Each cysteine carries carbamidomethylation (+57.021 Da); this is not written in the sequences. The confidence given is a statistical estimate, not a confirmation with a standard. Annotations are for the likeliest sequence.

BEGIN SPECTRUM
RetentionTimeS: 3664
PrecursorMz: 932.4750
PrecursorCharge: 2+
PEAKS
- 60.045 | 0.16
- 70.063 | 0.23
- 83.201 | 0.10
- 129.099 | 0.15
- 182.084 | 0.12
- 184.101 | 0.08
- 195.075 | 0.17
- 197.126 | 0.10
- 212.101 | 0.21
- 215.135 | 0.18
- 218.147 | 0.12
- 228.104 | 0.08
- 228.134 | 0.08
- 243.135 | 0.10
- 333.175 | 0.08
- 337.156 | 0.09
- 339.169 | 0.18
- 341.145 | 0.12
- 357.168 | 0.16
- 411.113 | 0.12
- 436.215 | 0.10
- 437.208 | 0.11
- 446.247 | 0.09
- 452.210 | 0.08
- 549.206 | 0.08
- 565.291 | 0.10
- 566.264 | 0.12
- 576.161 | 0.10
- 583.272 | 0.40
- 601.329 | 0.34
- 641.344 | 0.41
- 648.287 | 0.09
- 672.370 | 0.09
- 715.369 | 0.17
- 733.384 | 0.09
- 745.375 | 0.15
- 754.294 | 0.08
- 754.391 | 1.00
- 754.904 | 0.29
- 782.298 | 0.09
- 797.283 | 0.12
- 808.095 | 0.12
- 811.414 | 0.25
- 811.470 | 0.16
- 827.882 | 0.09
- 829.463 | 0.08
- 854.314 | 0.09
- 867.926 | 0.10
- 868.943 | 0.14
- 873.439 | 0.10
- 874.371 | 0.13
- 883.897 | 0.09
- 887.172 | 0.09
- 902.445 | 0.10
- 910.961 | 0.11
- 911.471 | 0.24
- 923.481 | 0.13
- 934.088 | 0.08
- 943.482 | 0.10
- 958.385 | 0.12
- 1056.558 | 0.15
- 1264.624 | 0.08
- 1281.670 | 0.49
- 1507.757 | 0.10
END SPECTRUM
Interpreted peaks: 218.147 [y2 +AK], 333.175 [y3 +D], 601.329 [y5 +PK[+43.0058]], 715.369 [y6 +N], 943.482 [y8 +DI], 1056.558 [y9 +L], 1281.670 [y11 +PQ], 641.344 [y11++], 1507.757 [y13 +PE], 754.391 [y13++], 811.414 [y14++ +N], 243.135 [b2 +EI], 583.272 [b5 +NPE], 745.375 [y13-H2O++], 339.169 [b3-H2O], 436.215 [b4-H2O], 437.208 [b4-NH3], 923.481 [p-H2O++], 212.101 [int. NP], 228.134 [int. IN], 341.145 [int. NPE], 452.210 [int. PEPQ], 70.063 [imm. P]
Peptide: EINPEPQLDINPK[+43.0058]DAK (probable, 90%)
Elemental formula: C80H130N22O29; Theoretical neutral mass: 1862.9374 Da; Intensity explained: 52%

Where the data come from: The sample was sourced from Haloferax mediterranei ATCC 33500. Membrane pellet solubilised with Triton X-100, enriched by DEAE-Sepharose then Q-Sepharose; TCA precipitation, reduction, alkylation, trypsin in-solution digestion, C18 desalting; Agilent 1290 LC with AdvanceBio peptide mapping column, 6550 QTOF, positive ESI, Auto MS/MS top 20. Conditions of this sample: strain: R-4 (ATCC 33500); material: membrane fraction (detergent micelles); genotype: wild type; treatment: anaerobic with 50 mM nitrate (denitrifying); time: 6 days anaerobic incubation; medium: 20% salt water with 0.5% yeast extract; extract: Triton X-100 solubilised membrane proteins; method: reversed-phase peptide LC, positive ESI QTOF, Auto MS/MS. Enzymatic digestion was performed using trypsin. MS/MS fragmentation: CID.